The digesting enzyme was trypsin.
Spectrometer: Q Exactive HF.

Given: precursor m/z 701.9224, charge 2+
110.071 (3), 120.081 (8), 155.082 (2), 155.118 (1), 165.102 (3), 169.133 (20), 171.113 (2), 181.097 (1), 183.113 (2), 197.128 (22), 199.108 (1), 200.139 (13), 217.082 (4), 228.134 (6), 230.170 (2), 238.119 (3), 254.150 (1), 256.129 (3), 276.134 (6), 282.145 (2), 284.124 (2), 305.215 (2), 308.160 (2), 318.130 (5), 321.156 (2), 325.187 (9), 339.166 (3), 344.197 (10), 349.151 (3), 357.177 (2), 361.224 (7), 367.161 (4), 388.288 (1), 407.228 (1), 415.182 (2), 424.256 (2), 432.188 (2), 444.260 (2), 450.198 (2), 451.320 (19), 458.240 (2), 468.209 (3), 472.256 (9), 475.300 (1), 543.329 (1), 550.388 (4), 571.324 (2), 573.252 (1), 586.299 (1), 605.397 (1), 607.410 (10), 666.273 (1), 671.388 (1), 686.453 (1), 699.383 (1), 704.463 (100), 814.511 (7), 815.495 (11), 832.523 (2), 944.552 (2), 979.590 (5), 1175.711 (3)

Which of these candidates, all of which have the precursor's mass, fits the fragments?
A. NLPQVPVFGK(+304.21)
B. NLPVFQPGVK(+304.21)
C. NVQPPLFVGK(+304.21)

Option B. Matched b and y ion counts: 4 for A, 12 for B and 2 for C.

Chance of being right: 99%
Identified fragments:
y4 704.46
internal PV 197.13
internal PV-CO 169.13
y1 451.32
a2 200.14
y5-NH3 815.50
internal PVF 344.20
y3 607.41
internal PVFQ 472.26
b3 325.19
immonium F 120.08
b2 228.13
internal FQ 276.13
y6 979.59
y2 550.39
y8 1175.71
y5 832.52
internal PG 155.08
tag ion 305.22
b5 571.32
b4 424.26
b3-NH3 308.16
b4-NH3 407.23
b6 699.38
a5 543.33
a6 671.39
y4-H2O 686.45
internal PGV 254.15